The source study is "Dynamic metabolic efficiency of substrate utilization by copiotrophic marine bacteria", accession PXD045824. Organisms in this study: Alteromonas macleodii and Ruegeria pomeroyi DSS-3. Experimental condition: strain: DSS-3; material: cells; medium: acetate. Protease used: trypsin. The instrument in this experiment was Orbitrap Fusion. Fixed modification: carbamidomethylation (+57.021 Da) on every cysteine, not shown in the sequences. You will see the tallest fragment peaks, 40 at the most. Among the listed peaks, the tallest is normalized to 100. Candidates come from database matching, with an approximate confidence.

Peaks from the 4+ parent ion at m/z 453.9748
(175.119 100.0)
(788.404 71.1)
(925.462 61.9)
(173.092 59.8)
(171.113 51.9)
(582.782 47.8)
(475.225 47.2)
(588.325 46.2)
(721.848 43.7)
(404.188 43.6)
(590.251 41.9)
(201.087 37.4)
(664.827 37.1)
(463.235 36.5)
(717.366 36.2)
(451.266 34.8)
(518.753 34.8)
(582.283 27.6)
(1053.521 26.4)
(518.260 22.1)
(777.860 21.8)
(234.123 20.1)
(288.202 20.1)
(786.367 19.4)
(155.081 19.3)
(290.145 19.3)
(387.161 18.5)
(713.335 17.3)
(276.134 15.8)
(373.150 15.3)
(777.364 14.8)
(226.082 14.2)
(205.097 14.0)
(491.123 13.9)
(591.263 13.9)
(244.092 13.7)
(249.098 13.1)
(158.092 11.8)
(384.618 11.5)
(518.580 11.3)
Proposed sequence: VAAENFQQHAEHYLR [confident]
Formula: C80H117N25O24 | Bonds covered: 12 of 14 | Species: Ruegeria pomeroyi | Precursor neutral mass: 1811.870 Da
Fragment ions: y1-NH3 158.09; b2 171.11; AE-CO internal 173.09; y1 175.12; AE internal 201.09; EN-H2O internal 226.08; EN internal 244.09; FQ internal 276.13; y2 288.20; y3 451.27; y7^2+ 463.24; y8-H2O^2+ 518.26; y8-NH3^2+ 518.75; y9-H2O^2+ 582.28; y9-NH3^2+ 582.78; y4 588.33; y10^2+ 664.83; y11-NH3^2+ 713.34; y5 717.37; y11^2+ 721.85; y12-H2O^2+ 777.36; y12-NH3^2+ 777.86; y12^2+ 786.37; y6 788.40; y7 925.46; y8 1053.52